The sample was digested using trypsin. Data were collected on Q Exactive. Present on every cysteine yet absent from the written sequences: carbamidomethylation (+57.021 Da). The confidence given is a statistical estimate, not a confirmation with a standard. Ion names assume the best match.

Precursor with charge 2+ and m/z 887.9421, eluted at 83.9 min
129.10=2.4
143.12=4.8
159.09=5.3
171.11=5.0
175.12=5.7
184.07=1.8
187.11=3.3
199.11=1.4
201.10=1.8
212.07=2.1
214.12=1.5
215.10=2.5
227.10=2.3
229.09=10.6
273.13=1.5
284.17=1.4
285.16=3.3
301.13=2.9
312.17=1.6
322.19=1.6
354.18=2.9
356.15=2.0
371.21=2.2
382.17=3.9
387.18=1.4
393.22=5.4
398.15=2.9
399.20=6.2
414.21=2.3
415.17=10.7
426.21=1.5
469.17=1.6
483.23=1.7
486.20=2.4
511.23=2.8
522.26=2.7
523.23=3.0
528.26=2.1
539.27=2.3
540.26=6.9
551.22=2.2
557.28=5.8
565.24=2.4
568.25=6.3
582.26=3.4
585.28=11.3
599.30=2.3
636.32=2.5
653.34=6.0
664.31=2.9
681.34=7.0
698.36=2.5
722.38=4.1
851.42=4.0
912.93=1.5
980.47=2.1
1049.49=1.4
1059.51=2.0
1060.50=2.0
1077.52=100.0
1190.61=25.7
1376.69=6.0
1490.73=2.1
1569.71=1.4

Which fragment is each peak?
175.12: y1 | 322.19: y2 | 393.22: y3 | 522.26: y4 | 722.38: y6 | 851.42: y7 | 980.47: y8 | 1077.52: y9 | 539.27: y9(2+) | 1190.61: y10 | 1376.69: y11 | 1490.73: y12 | 171.11: b2 | 285.16: b3 | 399.20: b4 | 585.28: b5 | 698.36: b6 | 1059.51: y9-18 | 1060.50: y9-17 | 382.17: b4-17 | 568.25: b5-17 | 681.34: b6-17 | 143.12: a2 | 371.21: a4 | 557.28: a5 | 199.11: int. PE-28 | 201.10: int. NN-28 | 214.12: int. VN | 227.10: int. PE | 229.09: int. NN | 273.13: int. NW-28 | 301.13: int. NW | 414.21: int. NWL | 415.17: int. NNW | 528.26: int. NNWL | 159.09: imm. W

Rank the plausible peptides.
{"AVNNWLPEETVEAFR": "99%"}

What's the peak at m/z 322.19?
The ion observed at m/z 322.19 is y2. It represents the last 2 residues (FR), charge 1+.